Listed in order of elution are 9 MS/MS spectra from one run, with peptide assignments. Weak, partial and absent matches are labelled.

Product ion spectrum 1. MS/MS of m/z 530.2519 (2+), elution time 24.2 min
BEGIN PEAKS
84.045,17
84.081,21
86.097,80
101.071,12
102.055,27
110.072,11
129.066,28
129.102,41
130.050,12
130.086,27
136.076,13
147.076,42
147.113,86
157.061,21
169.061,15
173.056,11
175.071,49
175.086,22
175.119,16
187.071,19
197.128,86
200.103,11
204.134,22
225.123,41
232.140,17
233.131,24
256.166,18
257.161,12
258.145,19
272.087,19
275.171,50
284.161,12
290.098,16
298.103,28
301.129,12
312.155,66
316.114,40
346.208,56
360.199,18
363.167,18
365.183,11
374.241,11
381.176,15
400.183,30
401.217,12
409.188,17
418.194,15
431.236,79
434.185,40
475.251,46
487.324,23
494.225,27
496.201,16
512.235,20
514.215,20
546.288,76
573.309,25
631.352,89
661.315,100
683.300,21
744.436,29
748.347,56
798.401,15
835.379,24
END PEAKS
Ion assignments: 84.045 (a1), 84.081 (imm. K-NH3), 86.097 (imm. L/I), 101.071 (imm. Q), 102.055 (imm. E), 129.102 (y1-H2O), 130.086 (y1-NH3), 147.076 (int(SS-CO)), 147.113 (y1), 157.061 (int(SS-H2O)), 175.071 (int(SS)), 187.071 (int(DA)), 197.128 (a2), 200.103 (int(AQ)), 225.123 (b2), 257.161 (y2-H2O), 258.145 (y2-NH3), 272.087 (int(SSD-H2O)), 275.171 (y2), 284.161 (a3), 290.098 (int(SSD)), 298.103 (int(DAE-H2O)), 312.155 (b3), 316.114 (int(DAE)), 346.208 (y3), 381.176 (b4-H2O), 400.183 (int(AEAQ)), 409.188 (y8-H2O++), 418.194 (y8++), 475.251 (y4), 496.201 (b5-H2O), 514.215 (b5), 546.288 (y5), 661.315 (y6), 748.347 (y7), 835.379 (y8)
Possible sequences: {"[Gln->pyro-Glu]-QLSSDAEAQK": "99%"}
Source protein: TP53-binding protein 1 (TP53BP1, Q12888) | Protein positions: 874-883

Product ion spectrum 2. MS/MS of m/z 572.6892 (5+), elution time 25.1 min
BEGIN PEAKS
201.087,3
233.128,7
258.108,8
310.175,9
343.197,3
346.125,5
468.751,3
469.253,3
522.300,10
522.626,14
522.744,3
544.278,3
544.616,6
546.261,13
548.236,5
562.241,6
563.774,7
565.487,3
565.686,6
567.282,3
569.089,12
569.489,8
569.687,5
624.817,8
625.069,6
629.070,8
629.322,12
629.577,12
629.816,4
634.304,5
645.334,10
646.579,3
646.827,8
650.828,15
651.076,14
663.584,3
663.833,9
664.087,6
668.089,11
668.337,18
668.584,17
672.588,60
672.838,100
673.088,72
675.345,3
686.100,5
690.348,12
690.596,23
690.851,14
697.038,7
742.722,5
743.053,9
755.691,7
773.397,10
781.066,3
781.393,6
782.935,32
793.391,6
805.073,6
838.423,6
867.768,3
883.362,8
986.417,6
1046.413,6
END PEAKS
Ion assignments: 310.175 (y2), 569.089 (precursor-H2O^5), 697.038 (y18+++), 742.722 (y19+++), 743.053 (y19+++ iso1), 781.066 (y20+++), 781.393 (y20+++ iso1), 782.935 (y13++), 838.423 (y22+++)
Possible sequences: {"TASSTADHSATQHPTQPHRPSQLIYK": "60%"}

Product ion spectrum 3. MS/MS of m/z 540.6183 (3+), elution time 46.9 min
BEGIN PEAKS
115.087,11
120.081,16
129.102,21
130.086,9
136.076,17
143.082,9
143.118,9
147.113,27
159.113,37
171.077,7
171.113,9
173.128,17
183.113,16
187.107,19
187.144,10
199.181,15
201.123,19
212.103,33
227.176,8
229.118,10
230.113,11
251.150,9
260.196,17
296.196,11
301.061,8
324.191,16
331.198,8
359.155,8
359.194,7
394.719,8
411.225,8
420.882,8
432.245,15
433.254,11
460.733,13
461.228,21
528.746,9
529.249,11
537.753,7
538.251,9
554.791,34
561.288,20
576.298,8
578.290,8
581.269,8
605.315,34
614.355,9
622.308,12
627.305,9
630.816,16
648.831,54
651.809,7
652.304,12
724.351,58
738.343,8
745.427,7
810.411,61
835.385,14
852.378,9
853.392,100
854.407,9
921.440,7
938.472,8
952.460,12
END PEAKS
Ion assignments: 129.102 (y1-H2O), 130.086 (y1-NH3), 147.113 (y1), 183.113 (a2), 187.107 (y4-NH3++), 201.123 (y2-NH3), 296.196 (a3), 324.191 (b3), 359.155 (int(GETA)), 359.194 (int(ISTG)), 411.225 (b4), 460.733 (y9-H2O++), 461.228 (y9-NH3++), 554.791 (y11++), 576.298 (y6), 605.315 (y12++), 648.831 (y13++), 810.411 (y8), 921.440 (y9-NH3), 938.472 (y9)
Possible sequences: {"[Gln->pyro-Glu]-QVISTGIQPHGETAAK": "90%"}
Source protein: Zinc finger protein with KRAB and SCAN domains 8 (ZKSCAN8, Q15776) | Protein positions: 273-288

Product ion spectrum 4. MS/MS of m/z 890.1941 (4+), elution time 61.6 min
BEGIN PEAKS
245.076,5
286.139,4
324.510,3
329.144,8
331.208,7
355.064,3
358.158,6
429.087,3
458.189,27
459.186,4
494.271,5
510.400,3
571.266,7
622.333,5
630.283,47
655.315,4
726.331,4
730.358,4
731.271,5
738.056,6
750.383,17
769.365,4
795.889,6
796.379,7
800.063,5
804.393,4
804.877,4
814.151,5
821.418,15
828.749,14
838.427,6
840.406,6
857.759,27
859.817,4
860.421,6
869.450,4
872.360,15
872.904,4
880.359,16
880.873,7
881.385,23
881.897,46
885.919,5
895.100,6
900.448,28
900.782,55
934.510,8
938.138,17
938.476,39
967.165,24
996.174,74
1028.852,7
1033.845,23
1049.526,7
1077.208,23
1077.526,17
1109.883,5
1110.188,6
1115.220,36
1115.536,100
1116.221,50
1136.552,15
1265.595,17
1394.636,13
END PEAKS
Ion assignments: 329.144 (b3), 358.158 (int(DEL)), 458.189 (b4), 571.266 (b5), 828.749 (y25+++), 838.427 (y17-NH3++), 840.406 (b8-H2O), 857.759 (y26+++), 900.448 (y27+++), 900.782 (y27+++ iso1), 938.138 (y28+++), 938.476 (y28+++ iso1), 967.165 (y29+++), 996.174 (y30+++), 1033.845 (y31+++), 1115.220 (y33+++)
Possible sequences: {"NVDELSSLQSSADTSSSRPGSRVPTEPPATSVAAR at M+1": "90%"}
Source protein: Zinc finger protein 592 (ZNF592, Q92610) | Protein positions: 920-954

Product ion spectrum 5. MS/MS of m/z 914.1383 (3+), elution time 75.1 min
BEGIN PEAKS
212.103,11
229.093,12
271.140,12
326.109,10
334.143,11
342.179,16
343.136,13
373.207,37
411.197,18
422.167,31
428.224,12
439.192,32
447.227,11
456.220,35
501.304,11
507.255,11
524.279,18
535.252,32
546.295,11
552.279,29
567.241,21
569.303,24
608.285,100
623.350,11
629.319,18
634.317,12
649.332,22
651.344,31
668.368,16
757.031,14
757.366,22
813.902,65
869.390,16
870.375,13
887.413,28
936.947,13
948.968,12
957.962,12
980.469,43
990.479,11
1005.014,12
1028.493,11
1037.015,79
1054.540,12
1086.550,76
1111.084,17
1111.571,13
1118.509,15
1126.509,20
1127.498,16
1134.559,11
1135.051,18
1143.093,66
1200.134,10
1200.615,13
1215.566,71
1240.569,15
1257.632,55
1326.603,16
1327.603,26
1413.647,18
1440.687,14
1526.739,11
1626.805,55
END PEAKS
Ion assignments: 229.093 (b3), 326.109 (b4-NH3), 334.143 (int(SVM[Oxidation])), 342.179 (int(NNL)), 343.136 (b4), 373.207 (y3), 428.224 (a5), 439.192 (b5-NH3), 447.227 (int(ISVM[Oxidation])), 456.220 (b5), 501.304 (y4), 552.279 (b6-NH3), 569.303 (b6), 629.319 (y11++), 651.344 (b7-NH3), 668.368 (b7), 813.902 (y15++), 887.413 (y16++), 936.947 (y17++), 980.469 (y18++), 1005.014 (y19-CH4SO++), 1028.493 (y19-NH3++), 1037.015 (y19++), 1054.540 (y20-CH4SO++), 1086.550 (y20++), 1111.084 (y21-CH4SO++), 1143.093 (y21++), 1257.632 (y11), 1626.805 (y15)
Possible sequences: {"GGNNLLVISVM[Oxidation]PGSQPSLNSEEKPEK": "90%"}
Source protein: Zinc finger protein 827 (ZNF827, Q17R98) | Protein positions: 992-1017

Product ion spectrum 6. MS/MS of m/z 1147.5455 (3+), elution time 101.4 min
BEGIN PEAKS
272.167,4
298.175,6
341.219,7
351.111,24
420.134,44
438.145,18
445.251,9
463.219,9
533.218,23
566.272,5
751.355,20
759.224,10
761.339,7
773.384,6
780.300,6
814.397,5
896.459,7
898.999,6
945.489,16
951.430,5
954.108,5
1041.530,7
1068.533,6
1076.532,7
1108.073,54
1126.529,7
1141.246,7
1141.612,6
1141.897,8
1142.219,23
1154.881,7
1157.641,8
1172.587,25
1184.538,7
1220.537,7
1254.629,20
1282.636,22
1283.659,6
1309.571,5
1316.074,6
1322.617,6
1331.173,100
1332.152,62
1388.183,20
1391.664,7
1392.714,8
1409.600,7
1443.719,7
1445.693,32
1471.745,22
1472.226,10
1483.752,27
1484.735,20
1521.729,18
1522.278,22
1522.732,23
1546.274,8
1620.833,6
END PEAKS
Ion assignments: 341.219 (int(VAIG)), 351.111 (b2), 420.134 (b3-H2O), 438.145 (b3), 445.251 (y4), 463.219 (int(FSID)), 533.218 (b4-H2O), 773.384 (y8), 780.300 (b6), 945.489 (y20++), 1108.073 (y23++), 1157.641 (y12), 1172.587 (y24++), 1254.629 (y13-H2O), 1282.636 (y26++), 1331.173 (y27++), 1388.183 (y28++), 1391.664 (b27++), 1445.693 (y29++), 1483.752 (y16), 1620.833 (y17)
Possible sequences: {"[Carbamyl]-C[Carbamidomethyl]FSIDNPGYEPEVVAVHPGGDTVAIGGVDGNVR": "90%"}
Source protein: WD repeat-containing protein 1 (WDR1, O75083) | Protein positions: 438-470

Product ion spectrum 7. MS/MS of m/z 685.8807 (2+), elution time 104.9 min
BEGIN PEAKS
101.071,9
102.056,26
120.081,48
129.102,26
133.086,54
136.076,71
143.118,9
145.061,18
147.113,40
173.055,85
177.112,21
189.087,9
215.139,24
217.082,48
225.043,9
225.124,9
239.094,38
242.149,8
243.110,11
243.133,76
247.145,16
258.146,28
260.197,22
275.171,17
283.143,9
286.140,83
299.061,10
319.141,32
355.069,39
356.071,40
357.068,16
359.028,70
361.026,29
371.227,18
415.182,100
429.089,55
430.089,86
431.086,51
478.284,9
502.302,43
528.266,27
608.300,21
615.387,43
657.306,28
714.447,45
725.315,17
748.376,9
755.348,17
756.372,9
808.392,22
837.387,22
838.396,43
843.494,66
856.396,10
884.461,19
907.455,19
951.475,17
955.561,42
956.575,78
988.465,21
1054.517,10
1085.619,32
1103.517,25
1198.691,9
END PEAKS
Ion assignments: 101.071 (imm. Q), 102.056 (imm. E), 129.102 (y1-H2O), 145.061 (a1), 147.113 (y1), 173.055 (b1), 258.146 (a2), 275.171 (y2), 286.140 (b2), 371.227 (y3-NH3), 415.182 (b3), 502.302 (y4), 528.266 (b4), 615.387 (y5), 657.306 (b5), 714.447 (y6), 756.372 (b6), 843.494 (y7), 956.575 (y8), 1085.619 (y9), 1198.691 (y10)
Possible sequences: {"[Carbamyl]-ELELEVINLQK": "99%"}
Source protein: Chromosome-associated kinesin KIF4A (KIF4A, O95239) | Protein positions: 563-573

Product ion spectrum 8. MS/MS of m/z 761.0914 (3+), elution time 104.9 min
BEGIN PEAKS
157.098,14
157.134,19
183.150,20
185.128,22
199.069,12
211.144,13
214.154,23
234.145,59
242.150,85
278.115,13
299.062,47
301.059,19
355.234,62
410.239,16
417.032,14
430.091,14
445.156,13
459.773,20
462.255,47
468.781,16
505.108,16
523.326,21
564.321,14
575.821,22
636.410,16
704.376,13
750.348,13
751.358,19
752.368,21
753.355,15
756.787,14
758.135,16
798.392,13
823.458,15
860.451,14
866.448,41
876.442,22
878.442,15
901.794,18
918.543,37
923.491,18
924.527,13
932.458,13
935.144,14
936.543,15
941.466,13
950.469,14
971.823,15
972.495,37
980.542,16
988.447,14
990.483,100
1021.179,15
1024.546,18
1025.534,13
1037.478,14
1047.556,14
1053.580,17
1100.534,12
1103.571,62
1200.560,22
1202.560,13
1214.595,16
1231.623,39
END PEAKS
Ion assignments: 157.134 (int(AL-CO)), 183.150 (int(LP-CO)), 185.128 (int(AL)), 211.144 (int(LP)), 214.154 (a2), 234.145 (y2), 242.150 (b2), 355.234 (b3), 410.239 (int(PALQ)), 462.255 (y4), 523.326 (b5), 636.410 (b6), 876.442 (y8), 918.543 (b9-H2O), 936.543 (b9), 990.483 (y9), 1103.571 (y10), 1214.595 (y11-NH3), 1231.623 (y11)
Possible sequences: {"QLLPALQATLQLNNSNVDISK at M+1": "90%"}
Source protein: WW domain-containing adapter protein with coiled-coil (WAC, Q9BTA9) | Protein positions: 365-385

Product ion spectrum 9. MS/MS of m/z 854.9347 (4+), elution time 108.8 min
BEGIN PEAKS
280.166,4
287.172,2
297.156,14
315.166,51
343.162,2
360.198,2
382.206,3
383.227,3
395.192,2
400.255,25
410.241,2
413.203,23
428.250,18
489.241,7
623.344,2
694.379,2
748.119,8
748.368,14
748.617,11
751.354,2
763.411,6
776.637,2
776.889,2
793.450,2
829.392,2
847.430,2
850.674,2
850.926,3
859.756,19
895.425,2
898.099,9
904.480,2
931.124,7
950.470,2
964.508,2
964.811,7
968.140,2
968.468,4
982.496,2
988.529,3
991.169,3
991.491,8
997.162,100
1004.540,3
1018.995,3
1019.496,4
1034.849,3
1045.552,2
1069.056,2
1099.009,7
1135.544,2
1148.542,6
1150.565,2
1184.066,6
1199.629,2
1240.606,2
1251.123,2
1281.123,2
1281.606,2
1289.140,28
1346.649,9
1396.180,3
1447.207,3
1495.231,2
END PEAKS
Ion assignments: 287.172 (a3), 297.156 (b3-H2O), 315.166 (b3), 360.198 (y3), 400.255 (a4), 410.241 (b4-H2O), 413.203 (int(PTVD)), 428.250 (b4), 489.241 (y4), 623.344 (int(PTVDPI)), 829.392 (y13++), 850.674 (precursor-NH3++++), 850.926 (precursor-NH3++++ iso1), 859.756 (y21+++), 895.425 (y7), 898.099 (y22+++), 931.124 (y23+++), 950.470 (y15++), 964.811 (y24+++), 997.162 (y25+++), 1018.995 (b18++), 1019.496 (b18++ iso1), 1034.849 (y26+++), 1099.009 (y17++), 1148.542 (y18++), 1184.066 (y19++), 1240.606 (y20++), 1289.140 (y21++), 1346.649 (y22++), 1396.180 (y23++), 1495.231 (y25++)
Possible sequences: {"LSNLPTVDPIAVC[Carbamidomethyl]HELYNTIRDYKDEQGR": "90%"}
Source protein: Protein polybromo-1 (PBRM1, Q86U86) | Protein positions: 38-66

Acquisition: Species of origin: Homo sapiens. Recorded for this sample: strain: U2OS; treatment: hydroxyurea; time: 2 h; extract: His10-SUMO-2 conjugate purification (denaturing). Cleavage enzyme: trypsin. For these spectra the fragmentation method was HCD.